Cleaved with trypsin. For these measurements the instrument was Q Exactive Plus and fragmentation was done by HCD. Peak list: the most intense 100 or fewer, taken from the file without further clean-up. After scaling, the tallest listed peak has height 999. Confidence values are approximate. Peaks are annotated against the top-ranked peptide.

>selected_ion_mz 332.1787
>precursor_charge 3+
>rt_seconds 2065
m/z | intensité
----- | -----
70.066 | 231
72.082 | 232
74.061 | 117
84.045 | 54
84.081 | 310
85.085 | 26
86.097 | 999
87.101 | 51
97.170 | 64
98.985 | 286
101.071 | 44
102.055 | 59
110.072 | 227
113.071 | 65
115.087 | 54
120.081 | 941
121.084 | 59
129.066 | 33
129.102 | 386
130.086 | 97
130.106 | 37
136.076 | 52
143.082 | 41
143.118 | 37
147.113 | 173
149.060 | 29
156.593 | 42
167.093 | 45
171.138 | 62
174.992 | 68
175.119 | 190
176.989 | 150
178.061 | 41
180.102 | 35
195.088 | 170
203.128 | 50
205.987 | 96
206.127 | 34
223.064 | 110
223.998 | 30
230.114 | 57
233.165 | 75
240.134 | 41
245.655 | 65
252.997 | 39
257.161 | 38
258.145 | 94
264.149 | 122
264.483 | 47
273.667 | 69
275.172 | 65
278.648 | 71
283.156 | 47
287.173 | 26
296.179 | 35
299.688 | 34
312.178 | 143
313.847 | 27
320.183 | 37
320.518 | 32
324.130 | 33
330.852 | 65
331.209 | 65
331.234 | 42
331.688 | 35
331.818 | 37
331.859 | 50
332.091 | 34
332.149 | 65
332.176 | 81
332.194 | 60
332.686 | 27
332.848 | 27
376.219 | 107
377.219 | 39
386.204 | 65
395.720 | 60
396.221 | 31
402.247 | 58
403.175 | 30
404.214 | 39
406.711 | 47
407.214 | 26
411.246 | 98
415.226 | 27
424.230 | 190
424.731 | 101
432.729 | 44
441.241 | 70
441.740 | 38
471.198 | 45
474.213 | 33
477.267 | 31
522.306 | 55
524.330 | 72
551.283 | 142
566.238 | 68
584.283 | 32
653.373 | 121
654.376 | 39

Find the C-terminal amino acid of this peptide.
It is arginine (R).

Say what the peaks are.
immonium L/I 86.097, immonium F 120.081, immonium V 72.082, immonium H 110.072, y(1) 175.119, y(7)²⁺ 424.230, int GH 195.088, y(2) 312.178, y(6)³⁺ 264.149, y(5) 653.373, y(7)²⁺ isotope 424.731, y(3) 411.246, parent³⁺ 332.176, y(4) 524.330, y(6)²⁺ 395.720, immonium F isotope 121.084, immonium E 102.055, immonium E-H2O 84.045, immonium L/I isotope 87.101, y(6)³⁺ isotope 264.483, y(7)³⁺ 283.156, b(4) 471.198, int GH-CO 167.093, y(2)²⁺ 156.593, y(5) isotope 654.376, y(3)²⁺ 206.127, int GHE 324.130, b(5) 584.283, y(6)²⁺ isotope 396.221, y(7)-H2O²⁺ 415.226

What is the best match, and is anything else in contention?
FGHEIVHR
Confidence: secure, 99%
Alternatives: nothing close